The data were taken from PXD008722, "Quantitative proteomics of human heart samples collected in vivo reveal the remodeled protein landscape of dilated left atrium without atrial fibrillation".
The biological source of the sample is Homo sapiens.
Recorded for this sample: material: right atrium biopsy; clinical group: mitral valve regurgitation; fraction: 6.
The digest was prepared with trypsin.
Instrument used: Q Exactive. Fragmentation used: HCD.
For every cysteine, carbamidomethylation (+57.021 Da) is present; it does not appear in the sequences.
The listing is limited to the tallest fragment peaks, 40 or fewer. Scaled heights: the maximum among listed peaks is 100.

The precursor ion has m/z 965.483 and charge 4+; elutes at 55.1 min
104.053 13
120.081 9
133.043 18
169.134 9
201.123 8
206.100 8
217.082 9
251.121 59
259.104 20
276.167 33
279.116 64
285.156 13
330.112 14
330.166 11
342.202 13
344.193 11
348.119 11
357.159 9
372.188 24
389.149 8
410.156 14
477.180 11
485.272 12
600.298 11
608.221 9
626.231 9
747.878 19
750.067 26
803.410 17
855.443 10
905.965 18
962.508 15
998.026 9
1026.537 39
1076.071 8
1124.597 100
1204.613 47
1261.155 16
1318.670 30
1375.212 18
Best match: MFMSELSGNIIDICPVGALTSKPYAFTARPWETR - 0.90
PTMs: only the fixed ones; Matched intensity: 92%; Bonds covered: 16 of 33; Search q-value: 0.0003; Organism: Homo sapiens; Neutral mass: 3857.903 Da; Stretches of unproven order: M1-F2, S4-E5, L6-I10, S21-K22, P23-E32, T33-R34
Fragment matches: {"y20^2+": 1124.597, "b2": 279.116, "a2": 251.121, "y21^2+": 1204.613, "y18^2+": 1026.537, "y2": 276.167, "y23^2+": 1318.670, "y20^3+": 750.067, "LSGN internal": 372.188, "SGN internal": 259.104, "y12^2+": 747.878, "y15^2+": 905.965, "C(cam) immonium": 133.043, "y24^2+": 1375.212, "y21^3+": 803.410, "y22^2+": 1261.155, "y16^2+": 962.508, "MSE-H2O internal": 330.112, "b3": 410.156, "M immonium": 104.053, "IID internal": 342.202, "GNI internal": 285.156, "SEL internal": 330.166, "MSE internal": 348.119, "y14^2+": 855.443, "F immonium": 120.081, "y17^2+": 998.026, "CPV internal": 357.159, "b5": 626.231, "SE internal": 217.082, "b5-H2O": 608.221, "y19^2+": 1076.071, "DIC internal": 389.149, "LS internal": 201.123}